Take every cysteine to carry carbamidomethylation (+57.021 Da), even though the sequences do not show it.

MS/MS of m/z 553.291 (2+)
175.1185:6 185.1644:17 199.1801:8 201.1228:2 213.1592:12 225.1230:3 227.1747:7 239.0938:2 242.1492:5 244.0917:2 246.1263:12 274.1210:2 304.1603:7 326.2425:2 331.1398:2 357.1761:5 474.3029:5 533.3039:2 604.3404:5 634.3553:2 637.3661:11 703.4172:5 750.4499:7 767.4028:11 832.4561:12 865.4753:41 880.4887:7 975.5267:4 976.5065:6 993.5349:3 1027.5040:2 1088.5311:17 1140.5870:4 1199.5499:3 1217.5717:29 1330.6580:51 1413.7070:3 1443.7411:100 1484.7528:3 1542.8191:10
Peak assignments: y7 703.4172, y8 +E 832.4561, b2 +CL 274.1210, y2-NH3 201.1228, a2 246.1263
Interpretation: CLEGMILAAK - low, 60%
Measured neutral mass: 1104.567 Da

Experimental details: Sampled organism(s): Homo sapiens. Observational proteomic study comparing podocyte proteins in laser-microdissected glomeruli from kidney biopsies of adults with minimal change disease and primary focal segmental glomerulosclerosis against membranous nephropathy (proteinuric control) and time-zero kidney transplant biopsies (nonproteinuric control). Each case was processed and analysed separately by label-free LC-MS/MS. Sample conditions: material: kidney glomeruli (laser-microdissected, FFPE biopsy); clinical group: membranous nephropathy. Digestion protease: trypsin. Acquisition instrument: Q Exactive.